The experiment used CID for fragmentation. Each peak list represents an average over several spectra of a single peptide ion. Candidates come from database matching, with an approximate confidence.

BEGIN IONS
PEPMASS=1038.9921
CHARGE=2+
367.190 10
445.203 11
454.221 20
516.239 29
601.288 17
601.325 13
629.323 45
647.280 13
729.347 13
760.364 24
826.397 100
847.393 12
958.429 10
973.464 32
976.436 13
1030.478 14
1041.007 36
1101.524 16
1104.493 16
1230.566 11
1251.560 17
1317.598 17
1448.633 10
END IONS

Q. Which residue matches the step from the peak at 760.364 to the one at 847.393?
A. Here the gap is 87.029, a match for serine (S) with its residue mass of 87.032.

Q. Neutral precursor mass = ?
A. 2075.970 Da [(m/z − 1.00728) × 2].

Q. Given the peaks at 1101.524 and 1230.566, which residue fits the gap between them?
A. A difference of 129.042 is observed; it matches glutamate (E), residue mass 129.043.

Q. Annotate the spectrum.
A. 367.190 (y3); 445.203 (internal-AMEI); 454.221 (y4); 516.239 (b5); 601.288 (y5); 601.325 (a6); 629.323 (b6); 729.347 (y7); 760.364 (b7); 826.397 (y8); 847.393 (b8); 958.429 (b9-H2O); 973.464 (y9); 976.436 (b9); 1030.478 (p-NH3++); 1101.524 (y10); 1104.493 (b10); 1230.566 (y11); 1251.560 (b11); 1317.598 (y12); 1448.633 (y13)

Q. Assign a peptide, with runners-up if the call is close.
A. LAAMEIMSEQFPGAFSGYK 99%

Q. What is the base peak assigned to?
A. m/z 826.397 is assigned as y8, that is, the last 8 residues (PGAFSGYK), charge 1+.